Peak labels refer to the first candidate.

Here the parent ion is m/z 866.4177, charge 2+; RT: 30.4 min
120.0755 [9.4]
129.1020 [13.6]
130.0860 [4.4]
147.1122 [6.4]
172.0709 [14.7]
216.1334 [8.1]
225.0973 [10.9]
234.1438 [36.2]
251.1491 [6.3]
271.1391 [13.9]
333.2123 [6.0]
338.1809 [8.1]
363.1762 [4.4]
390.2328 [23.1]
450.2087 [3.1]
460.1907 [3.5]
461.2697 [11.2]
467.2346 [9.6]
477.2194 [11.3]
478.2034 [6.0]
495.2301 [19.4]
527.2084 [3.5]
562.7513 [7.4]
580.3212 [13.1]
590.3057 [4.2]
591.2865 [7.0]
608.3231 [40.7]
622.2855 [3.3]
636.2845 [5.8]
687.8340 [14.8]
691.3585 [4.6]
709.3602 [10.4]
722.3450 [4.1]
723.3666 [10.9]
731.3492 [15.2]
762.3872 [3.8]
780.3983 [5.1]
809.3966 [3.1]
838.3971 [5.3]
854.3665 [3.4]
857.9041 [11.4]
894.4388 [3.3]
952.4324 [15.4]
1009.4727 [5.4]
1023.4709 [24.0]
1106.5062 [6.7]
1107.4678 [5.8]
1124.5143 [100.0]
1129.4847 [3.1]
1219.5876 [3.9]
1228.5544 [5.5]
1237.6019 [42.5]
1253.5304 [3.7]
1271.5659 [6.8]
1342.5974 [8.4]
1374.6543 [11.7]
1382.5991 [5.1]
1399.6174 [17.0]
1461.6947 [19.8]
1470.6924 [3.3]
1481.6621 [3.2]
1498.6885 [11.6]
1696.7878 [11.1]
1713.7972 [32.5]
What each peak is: 147.1122 = y1 +K, 234.1438 = y2 +S, 333.2123 = y3 +V, 390.2328 = y4 +G, 461.2697 = y5 +A, 723.3666 = y7 +DF, 838.3971 = y8 +D, 952.4324 = y9 +N, 1023.4709 = y10 +A, 1237.6019 = y12 +LT, 1374.6543 = y13 +H, 687.8340 = y13++, 1461.6947 = y14 +S, 731.3492 = y14++, 809.3966 = y16++ +GV, 172.0709 = b2 +NG, 271.1391 = b3 +V, 495.2301 = b5 +SH, 709.3602 = b7 +LT, 780.3983 = b8 +A, 894.4388 = b9 +N, 1009.4727 = b10 +D, 562.7513 = b11++ +D, 1271.5659 = b12 +F, 636.2845 = b12++, 1342.5974 = b13 +A, 1399.6174 = b14 +G, 1498.6885 = b15 +V, 129.1020 = y1-H2O, 130.0860 = y1-NH3, 216.1334 = y2-H2O, 1219.5876 = y12-H2O, 722.3450 = y14-H2O++, 477.2194 = b5-H2O, 478.2034 = b5-NH3, 590.3057 = b6-H2O, 591.2865 = b6-NH3, 762.3872 = b8-H2O, 1107.4678 = b11-NH3, 1382.5991 = b14-NH3, 1481.6621 = b15-NH3, 467.2346 = a5, 1470.6924 = a15, 857.9041 = precursor-NH3++, 225.0973 = int(SH), 251.1491 = int(HL), 338.1809 = int(SHL)
Candidate: NGVSHLTANDDFAGVSK (confidence 99%)
Modifications: none; Precursor error: -0.9 ppm; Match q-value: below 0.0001; From protein: Biotin carboxylase (SMACR_09567, A0A8S8ZG96); Location: 1809-1825

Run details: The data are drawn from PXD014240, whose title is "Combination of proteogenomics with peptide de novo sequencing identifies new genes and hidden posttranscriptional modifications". The sample comes from Sordaria macrospora. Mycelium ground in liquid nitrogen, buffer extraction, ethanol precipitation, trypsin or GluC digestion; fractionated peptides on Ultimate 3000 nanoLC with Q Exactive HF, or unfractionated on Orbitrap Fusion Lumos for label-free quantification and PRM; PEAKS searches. Recorded for this sample: strain: R19027 (wild type); genotype: wild type; genome: PRJNA391581; material: mycelium; time: 7 days; medium: BMM liquid medium; method: trypsin digestion, pH 8. The digestion used trypsin.